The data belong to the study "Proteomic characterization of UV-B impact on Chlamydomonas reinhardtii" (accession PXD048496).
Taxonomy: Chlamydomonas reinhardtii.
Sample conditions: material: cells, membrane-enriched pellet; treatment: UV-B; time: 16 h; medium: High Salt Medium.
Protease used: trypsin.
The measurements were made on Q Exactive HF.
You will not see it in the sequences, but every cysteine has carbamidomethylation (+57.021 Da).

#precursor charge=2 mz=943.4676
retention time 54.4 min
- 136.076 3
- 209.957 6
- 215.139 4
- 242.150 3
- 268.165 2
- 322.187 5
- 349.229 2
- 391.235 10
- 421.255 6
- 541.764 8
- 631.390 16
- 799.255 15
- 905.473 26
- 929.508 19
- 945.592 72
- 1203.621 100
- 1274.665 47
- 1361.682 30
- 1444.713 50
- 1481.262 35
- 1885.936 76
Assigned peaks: 1203.621 y10, 1885.936 parent, 1274.665 y11, 1361.682 y12, 905.473 y7, 631.390 y5, 421.255 y3, 322.187 y2, 215.139 b2, 136.076 Y immonium, 242.150 internal-QI
Call: TLYM[Oxidation]SAGQINCPIVFR, 0.99
Chemical formula: C83H132N22O24S2 | Monoisotopic mass: 1884.9226 Da | Precursor mass error: -1.0 ppm | Bonds covered: 8 of 15 | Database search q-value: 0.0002 | From protein: Pyruvate dehydrogenase E1 component subunit beta (CHLRE_16g677026v5, A8JBC6) | Location: 127-142 | Observed mass: 1884.921 Da | Order taken from the database: T1-L2, Y3-M4, G7-I9, N10-C11, P12-I13, F15-R16